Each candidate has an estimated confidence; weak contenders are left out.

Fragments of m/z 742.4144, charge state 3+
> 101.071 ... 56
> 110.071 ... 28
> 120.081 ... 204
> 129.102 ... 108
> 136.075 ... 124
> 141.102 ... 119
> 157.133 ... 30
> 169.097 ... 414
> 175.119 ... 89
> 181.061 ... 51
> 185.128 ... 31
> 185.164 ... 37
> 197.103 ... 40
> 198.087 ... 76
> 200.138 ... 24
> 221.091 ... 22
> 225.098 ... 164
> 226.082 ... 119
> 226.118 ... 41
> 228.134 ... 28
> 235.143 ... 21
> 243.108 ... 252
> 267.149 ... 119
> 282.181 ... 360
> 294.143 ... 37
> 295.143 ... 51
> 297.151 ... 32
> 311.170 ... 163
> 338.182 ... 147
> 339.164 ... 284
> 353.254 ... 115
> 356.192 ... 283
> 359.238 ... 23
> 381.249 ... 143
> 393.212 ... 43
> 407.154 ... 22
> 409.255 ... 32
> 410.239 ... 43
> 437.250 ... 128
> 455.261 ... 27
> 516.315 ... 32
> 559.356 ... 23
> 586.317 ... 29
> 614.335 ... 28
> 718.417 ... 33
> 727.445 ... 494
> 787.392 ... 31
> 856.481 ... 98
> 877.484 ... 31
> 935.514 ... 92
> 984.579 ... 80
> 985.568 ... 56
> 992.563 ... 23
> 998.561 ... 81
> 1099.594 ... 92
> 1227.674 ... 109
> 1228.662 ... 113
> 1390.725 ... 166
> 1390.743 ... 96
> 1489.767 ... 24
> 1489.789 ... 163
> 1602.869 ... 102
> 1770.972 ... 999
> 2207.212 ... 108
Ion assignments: [(175.119, "y1 +R"), (359.238, "y3 +AI"), (559.356, "y5 +SI"), (727.445, "y7 +PA"), (856.481, "y8 +E"), (984.579, "y9 +K"), (1099.594, "y10 +D"), (1227.674, "y12 +GA"), (614.335, "y12(2+)"), (1390.725, "y13 +Y"), (1489.789, "y14 +V"), (1602.869, "y15 +I"), (1770.972, "y17 +PA"), (935.514, "y18(2+) +V"), (243.108, "b2 +QN"), (356.192, "b3 +L"), (455.261, "b4 +V"), (998.561, "b9"), (877.484, "y17-NH3(2+)"), (225.098, "b2-H2O"), (226.082, "b2-NH3"), (338.182, "b3-H2O"), (339.164, "b3-NH3"), (437.250, "b4-H2O"), (718.417, "b7-H2O"), (101.071, "a1"), (141.102, "internal PA-CO"), (157.133, "internal AI-CO"), (169.097, "internal PA"), (185.128, "internal AI"), (200.138, "internal NL-CO"), (221.091, "internal YG"), (228.134, "internal NL"), (282.181, "internal PAI"), (381.249, "internal LVPA"), (407.154, "internal YGAD"), (136.075, "immonium Y")]
Peptide matches:
* QNLVPAIVYGADKEPASIAIR	99%
PTMs: none
Elemental formula: C100H165N27O30
Monoisotopic mass: 2224.2216 Da
Precursor mass error: -0.1 ppm
Explained intensity: 76%
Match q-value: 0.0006
Neutral mass: 2224.221 Da
Order taken from the database: Q1-N2, P5-A6, G10-A11, P15-A16, S17-I18, A19-I20

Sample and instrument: The sample was digested using trypsin. Acquired on Q Exactive. Fragment peaks have been charge-reduced to 1+ wherever their charge could be determined.